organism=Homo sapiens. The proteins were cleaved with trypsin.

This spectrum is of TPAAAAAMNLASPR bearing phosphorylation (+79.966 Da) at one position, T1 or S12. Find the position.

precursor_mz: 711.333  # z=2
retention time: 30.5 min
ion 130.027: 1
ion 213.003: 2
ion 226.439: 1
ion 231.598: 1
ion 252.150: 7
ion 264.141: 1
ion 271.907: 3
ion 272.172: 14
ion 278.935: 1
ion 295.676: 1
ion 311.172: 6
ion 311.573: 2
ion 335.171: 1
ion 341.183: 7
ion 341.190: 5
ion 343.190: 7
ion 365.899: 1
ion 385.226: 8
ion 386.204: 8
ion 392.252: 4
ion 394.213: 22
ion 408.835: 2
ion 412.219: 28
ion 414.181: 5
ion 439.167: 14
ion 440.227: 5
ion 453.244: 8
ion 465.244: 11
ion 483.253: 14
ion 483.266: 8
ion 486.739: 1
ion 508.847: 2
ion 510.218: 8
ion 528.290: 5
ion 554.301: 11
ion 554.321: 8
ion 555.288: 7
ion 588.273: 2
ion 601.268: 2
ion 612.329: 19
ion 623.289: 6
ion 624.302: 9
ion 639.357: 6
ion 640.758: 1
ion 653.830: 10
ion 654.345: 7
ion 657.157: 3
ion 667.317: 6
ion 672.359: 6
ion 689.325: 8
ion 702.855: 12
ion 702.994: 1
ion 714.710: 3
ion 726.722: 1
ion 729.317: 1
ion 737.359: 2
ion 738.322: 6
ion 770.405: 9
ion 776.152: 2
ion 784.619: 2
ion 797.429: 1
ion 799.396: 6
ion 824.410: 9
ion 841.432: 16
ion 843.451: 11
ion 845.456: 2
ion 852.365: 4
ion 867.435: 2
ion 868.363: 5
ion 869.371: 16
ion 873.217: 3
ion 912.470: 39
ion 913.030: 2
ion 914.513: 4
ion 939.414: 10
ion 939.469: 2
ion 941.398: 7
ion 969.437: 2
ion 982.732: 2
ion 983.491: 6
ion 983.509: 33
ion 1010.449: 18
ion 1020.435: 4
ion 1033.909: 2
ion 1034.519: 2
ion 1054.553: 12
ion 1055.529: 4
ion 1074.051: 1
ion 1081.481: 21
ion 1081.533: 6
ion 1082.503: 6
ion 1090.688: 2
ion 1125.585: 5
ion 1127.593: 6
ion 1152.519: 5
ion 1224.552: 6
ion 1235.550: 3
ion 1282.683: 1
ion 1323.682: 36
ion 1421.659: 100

What is seen for b(5) at 412.219, y(9) at 1010.449 and y(10) at 1081.481 fits S12 and does not fit T1. S12 carries the modification: TPAAAAAMNLAS(ph)PR.

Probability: 0.99
Ion assignments: {"272.172": "y(2)", "311.172": "int PAAA", "341.183": "b(4)", "341.190": "y(3)-H3PO4", "394.213": "b(5)-H2O", "412.219": "b(5)", "439.167": "y(3)", "453.244": "int PAAAAA", "465.244": "b(6)-H2O", "483.253": "b(6)", "554.301": "b(7)", "623.289": "y(5)", "639.357": "y(6)-H3PO4", "667.317": "b(8)-H2O", "770.405": "y(7)-H3PO4", "841.432": "y(8)-H3PO4", "868.363": "y(7)", "912.470": "b(10)", "939.414": "y(8)", "983.491": "b(11)", "983.509": "y(10)-H3PO4", "1010.449": "y(9)", "1054.553": "y(11)-H3PO4", "1081.481": "y(10)", "1125.585": "y(12)-H3PO4", "1152.519": "y(11)", "1421.659": "prec"}